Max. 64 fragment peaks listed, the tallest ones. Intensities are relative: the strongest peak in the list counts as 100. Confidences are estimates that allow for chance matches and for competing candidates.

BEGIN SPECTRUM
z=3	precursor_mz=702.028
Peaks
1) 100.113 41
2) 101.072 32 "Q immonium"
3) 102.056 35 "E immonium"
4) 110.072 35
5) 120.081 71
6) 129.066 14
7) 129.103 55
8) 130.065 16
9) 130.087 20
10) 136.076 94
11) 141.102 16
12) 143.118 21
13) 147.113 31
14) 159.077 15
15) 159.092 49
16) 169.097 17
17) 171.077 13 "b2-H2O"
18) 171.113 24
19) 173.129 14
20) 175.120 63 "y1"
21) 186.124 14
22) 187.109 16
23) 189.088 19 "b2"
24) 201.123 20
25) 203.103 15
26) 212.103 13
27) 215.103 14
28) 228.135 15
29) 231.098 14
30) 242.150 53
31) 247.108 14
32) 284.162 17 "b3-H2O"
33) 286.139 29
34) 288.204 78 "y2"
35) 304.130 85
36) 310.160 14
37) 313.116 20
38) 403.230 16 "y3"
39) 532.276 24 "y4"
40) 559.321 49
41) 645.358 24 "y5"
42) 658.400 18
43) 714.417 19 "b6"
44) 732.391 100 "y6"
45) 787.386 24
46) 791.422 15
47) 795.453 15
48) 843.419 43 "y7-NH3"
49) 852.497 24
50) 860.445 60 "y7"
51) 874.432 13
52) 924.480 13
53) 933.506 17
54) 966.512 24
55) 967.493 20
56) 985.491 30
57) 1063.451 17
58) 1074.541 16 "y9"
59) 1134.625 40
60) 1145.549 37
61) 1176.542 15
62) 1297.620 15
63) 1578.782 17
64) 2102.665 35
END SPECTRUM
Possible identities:
- STIQK(cam)VC(cam)GVDVQSIEDLR 70%
Measured neutral mass: 2103.062 Da

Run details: Sampled organism(s): Trypanosoma brucei. Sample conditions: material: cells; time: bloodstream form. Proteolytic enzyme: trypsin. Mass spectrometer used: Q Exactive. Note that fragments of known charge are reported as if singly charged.